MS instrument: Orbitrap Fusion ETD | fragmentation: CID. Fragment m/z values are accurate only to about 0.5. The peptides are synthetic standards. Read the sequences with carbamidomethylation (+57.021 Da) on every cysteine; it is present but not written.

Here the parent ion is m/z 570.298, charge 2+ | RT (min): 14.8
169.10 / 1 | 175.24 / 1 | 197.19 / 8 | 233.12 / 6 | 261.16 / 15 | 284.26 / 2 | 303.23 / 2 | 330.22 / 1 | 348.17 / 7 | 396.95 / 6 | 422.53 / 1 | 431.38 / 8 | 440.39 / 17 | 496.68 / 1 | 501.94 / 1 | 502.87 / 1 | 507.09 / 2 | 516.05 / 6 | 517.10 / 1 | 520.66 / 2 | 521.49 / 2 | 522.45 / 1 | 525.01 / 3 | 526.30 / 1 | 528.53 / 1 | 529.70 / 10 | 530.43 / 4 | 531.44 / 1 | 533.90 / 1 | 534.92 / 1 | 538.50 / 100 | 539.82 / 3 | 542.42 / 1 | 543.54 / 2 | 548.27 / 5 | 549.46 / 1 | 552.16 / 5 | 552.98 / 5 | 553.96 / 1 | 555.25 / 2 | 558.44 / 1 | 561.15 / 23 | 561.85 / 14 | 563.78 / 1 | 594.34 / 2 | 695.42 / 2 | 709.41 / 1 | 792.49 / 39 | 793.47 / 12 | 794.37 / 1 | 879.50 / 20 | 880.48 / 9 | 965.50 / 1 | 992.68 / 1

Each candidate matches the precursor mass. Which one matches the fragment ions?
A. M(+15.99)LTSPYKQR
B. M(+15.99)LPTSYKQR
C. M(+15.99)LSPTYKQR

Candidate C: M(+15.99)LSPTYKQR.

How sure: very high, 99%
What each peak is:
  233.12 a2+
  261.16 b2+
  303.23 y2+
  348.17 b3+
  396.95 y6++
  431.38 y3+
  440.39 y7++
  561.15 precursor-H2O++
  792.49 y6+
  793.47 y6+ M+1
  879.50 y7+
  880.48 y7+ M+1